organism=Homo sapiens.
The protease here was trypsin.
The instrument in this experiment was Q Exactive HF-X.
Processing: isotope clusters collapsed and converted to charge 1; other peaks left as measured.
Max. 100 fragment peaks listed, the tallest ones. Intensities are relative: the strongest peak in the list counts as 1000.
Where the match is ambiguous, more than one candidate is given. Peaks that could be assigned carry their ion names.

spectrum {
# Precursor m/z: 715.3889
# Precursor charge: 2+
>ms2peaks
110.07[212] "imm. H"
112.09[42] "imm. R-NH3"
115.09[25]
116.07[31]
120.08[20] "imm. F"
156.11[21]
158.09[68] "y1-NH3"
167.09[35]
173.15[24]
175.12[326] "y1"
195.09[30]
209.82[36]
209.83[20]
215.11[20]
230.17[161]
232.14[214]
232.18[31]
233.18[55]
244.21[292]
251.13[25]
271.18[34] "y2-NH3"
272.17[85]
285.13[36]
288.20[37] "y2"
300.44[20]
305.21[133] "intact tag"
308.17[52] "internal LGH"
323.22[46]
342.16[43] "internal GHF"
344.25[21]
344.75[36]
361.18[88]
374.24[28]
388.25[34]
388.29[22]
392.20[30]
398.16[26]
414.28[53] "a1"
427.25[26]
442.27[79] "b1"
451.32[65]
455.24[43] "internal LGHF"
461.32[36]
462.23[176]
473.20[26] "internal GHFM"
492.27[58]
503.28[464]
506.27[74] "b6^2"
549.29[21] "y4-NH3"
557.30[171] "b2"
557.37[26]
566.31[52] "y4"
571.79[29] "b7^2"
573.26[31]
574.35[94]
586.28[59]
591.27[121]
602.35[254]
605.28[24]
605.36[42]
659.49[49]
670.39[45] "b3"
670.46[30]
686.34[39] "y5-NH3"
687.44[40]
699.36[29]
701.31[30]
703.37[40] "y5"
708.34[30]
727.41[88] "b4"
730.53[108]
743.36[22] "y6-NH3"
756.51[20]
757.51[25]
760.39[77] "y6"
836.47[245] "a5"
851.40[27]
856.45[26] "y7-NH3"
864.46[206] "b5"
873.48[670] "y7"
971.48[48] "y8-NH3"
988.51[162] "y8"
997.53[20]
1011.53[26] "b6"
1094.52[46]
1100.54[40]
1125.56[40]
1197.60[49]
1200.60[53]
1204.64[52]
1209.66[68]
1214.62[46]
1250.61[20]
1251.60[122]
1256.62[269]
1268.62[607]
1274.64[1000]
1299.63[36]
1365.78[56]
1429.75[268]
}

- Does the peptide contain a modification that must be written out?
  Yes, it carries a TMTpro tag on the N-terminus.

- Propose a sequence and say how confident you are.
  {"(+304.21)-HDLGHFMLR": "almost certain"}